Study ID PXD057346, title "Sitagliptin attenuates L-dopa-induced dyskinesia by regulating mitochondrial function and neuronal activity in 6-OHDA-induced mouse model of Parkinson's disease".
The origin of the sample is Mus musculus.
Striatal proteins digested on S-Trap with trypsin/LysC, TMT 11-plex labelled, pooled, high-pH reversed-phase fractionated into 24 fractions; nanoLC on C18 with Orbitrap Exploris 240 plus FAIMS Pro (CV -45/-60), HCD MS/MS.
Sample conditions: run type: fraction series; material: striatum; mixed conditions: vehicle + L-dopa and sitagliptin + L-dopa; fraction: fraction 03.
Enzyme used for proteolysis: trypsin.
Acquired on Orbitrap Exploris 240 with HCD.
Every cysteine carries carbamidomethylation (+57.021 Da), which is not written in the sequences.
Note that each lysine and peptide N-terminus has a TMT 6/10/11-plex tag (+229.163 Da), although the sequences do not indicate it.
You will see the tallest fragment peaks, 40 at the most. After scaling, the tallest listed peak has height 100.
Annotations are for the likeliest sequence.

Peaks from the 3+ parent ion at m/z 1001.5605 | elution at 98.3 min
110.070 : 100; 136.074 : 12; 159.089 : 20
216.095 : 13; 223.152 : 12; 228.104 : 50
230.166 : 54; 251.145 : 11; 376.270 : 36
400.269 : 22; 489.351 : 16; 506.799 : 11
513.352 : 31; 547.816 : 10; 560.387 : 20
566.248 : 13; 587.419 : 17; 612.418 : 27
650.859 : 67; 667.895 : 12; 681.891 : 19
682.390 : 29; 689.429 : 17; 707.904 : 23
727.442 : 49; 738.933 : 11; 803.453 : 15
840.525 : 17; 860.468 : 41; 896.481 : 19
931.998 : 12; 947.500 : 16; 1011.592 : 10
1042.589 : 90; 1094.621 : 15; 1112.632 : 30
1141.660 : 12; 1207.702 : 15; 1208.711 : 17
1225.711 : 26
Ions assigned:
y1 +K	376.270
y2 +L	489.351
y3 +A	560.387
y4 +E	689.429
y8	1042.589
y9 +V	1141.660
b2 +AV	400.269
b3 +L	513.352
b4 +V	612.418
b5 +D	727.442
b6 +L	840.525
b8 +NG	1011.592
b9 +T	1112.632
b10 +L	1225.711
b11 2+ +H	681.891
b14 2+ +IED	860.468
b9-H2O	1094.621
b10-H2O	1207.702
int. LH-CO	223.152
int. LH	251.145
immonium H	110.070
whole tag	230.166
b11 2+ isotope	682.390
b10-H2O isotope	1208.711
Assignment: AVLVDLNGTLHIEDAAVPGAQEALK
Confidence in the match: highly likely, 90%
PTMs: only the fixed ones
Elemental formula: C128[13C]8H226N32[15N]2O41
Calculated mass: 3001.6854 Da
Precursor error: -8.6 ppm
Intensity explained: 69%
Bond coverage: 16 of 24
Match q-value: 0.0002
Protein match: Haloacid dehalogenase-like hydrolase domain-containing protein 2 (Hdhd2, Q3UGR5)
Protein positions: 9-33
Organism: Mus musculus
Neutral mass: 3001.660 Da
Residues whose order the peaks leave open: A1-V2, N7-G8, I12-D14, P18-Q21